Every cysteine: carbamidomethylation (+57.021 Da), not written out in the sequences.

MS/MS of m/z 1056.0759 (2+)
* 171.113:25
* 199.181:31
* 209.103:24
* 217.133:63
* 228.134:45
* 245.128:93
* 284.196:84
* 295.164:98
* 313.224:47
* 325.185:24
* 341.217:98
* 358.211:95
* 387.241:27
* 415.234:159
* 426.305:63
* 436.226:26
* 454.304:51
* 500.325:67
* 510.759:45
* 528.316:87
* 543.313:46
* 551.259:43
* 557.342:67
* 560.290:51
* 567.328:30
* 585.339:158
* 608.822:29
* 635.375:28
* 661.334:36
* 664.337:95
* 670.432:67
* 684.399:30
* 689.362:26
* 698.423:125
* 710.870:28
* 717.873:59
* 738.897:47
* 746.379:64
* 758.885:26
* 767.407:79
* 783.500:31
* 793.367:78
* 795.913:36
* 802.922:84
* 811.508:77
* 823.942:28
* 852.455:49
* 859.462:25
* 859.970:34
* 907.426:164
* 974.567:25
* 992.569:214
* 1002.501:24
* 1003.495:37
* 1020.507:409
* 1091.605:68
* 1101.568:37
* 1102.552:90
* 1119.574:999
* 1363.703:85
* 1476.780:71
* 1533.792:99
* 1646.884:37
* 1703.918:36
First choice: AHLNDIENIVPFLGIGLLY - 0.99
Modified residues: none; Calculated monoisotopic mass: 2110.1463 Da; Precursor mass error: -4.3 ppm; Matched intensity: 74%; Measured neutral mass: 2110.137 Da; Residues the ladder does not order: A1-H2, L3-N4, E7-N8, L18-Y19
Annotated peaks: internal LG 171.113, b2 209.103, internal PF-CO 217.133, internal LN 228.134, internal PF 245.128, internal LGI 284.196, y2 295.164, internal LGIG 341.217, internal PFL 358.211, internal PFLG 415.234, b4 436.226, b9 2+ 510.759, internal PFLGI 528.316, b5 551.259, b10 2+ 560.290, internal PFLGIG 585.339, b11 2+ 608.822, y6 635.375, b6 664.337, b13 2+ 738.897, b14-NH3 2+ 758.885, b14 2+ 767.407, b15 2+ 823.942, b16 2+ 852.455, b8 907.426, y9 992.569, b9-H2O 1002.501, b9-NH3 1003.495, b9 1020.507, b10-H2O 1101.568, b10-NH3 1102.552, b10 1119.574, b12 1363.703, b13 1476.780, b14 1533.792, b15 1646.884, b16 1703.918

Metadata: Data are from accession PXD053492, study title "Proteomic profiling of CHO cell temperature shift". The sample is from Cricetulus griseus. Conditions of this sample: strain: CHO-K1 (monoclonal antibody producing); material: cells; medium: SFM-II; treatment: temperature shift to 31 °C. The digestion used trypsin. Recorded with HCD fragmentation (instrument: Orbitrap Eclipse).